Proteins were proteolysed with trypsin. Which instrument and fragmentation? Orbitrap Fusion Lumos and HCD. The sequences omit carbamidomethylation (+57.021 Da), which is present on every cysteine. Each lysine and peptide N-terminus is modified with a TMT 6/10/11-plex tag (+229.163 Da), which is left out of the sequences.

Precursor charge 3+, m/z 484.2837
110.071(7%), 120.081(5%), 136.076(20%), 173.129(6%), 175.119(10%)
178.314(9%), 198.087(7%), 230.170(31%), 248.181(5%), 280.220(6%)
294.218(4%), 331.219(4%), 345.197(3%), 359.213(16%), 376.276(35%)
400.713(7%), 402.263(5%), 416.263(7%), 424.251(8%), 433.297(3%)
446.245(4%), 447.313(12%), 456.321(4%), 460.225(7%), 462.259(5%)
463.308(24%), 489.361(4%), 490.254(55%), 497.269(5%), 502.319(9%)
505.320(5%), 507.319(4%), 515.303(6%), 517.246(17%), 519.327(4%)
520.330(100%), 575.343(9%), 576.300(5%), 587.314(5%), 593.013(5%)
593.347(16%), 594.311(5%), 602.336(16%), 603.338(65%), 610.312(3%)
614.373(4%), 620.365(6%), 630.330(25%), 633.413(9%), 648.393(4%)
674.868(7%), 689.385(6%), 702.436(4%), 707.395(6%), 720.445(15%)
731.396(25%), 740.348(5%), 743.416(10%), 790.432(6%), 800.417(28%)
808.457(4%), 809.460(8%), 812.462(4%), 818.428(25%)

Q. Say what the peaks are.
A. 376.276 (y1) | 463.308 (y2) | 520.330 (y3) | 633.413 (y4) | 720.445 (y5) | 359.213 (b1) | 490.254 (b2) | 603.338 (b3) | 731.396 (b4) | 818.428 (b5) | 502.319 (y3-H2O) | 702.436 (y5-H2O) | 800.417 (b5-H2O) | 331.219 (a1) | 462.259 (a2) | 575.343 (a3) | 790.432 (a5) | 460.225 (int. MIQS) | 230.170 (whole tag)

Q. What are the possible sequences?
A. EMIQSLGSK
Reliability: 99%